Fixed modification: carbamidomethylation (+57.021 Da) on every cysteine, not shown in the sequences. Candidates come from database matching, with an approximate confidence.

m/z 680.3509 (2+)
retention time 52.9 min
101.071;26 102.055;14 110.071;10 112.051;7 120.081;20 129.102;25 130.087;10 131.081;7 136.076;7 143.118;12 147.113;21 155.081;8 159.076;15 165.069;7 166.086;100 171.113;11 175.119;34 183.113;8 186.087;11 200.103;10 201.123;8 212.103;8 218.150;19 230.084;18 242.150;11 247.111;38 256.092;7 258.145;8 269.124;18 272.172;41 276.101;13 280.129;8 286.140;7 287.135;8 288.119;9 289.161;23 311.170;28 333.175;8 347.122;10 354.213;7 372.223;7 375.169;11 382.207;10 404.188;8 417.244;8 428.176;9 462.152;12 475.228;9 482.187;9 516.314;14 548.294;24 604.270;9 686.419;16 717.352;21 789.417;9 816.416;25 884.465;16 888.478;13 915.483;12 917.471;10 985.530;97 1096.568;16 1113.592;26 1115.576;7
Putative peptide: VM[Oxidation]QPSDAVVIER (0.99)
Elemental formula: C57H98N16O20S | Intensity explained: 38% | Cleavages seen: 7 of 11 | Measured neutral mass: 1358.687 Da | Order taken from the database: V1-M2, S5-D6, A7-V8, I10-E11
Fragment assignments: 101.071 [imm Q], 102.055 [imm E], 175.119 [y1], 183.113 [b2-CH4SO], 247.111 [b2], 286.140 [int(DAV)], 287.135 [y2-NH3], 311.170 [b3-CH4SO], 375.169 [b3], 417.244 [y3], 428.176 [int(QPSD)], 516.314 [y4], 548.294 [y10-H2O^2], 686.419 [y6], 888.478 [y8], 985.530 [y9], 1096.568 [y10-NH3], 1113.592 [y10]

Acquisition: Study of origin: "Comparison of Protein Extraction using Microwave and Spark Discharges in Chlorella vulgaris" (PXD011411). Sample from Chlorella vulgaris. The study compares protein extraction from the green alga Chlorella vulgaris by classical microwave treatment and by a self-developed spark discharge (plasma), and looks at protein modifications to judge which method is gentler. Proteins were recovered from the supernatant and the pellet, processed either directly after treatment or after 2 h incubation on ice. The protease here was trypsin. Recorded with HCD fragmentation (instrument: Q Exactive).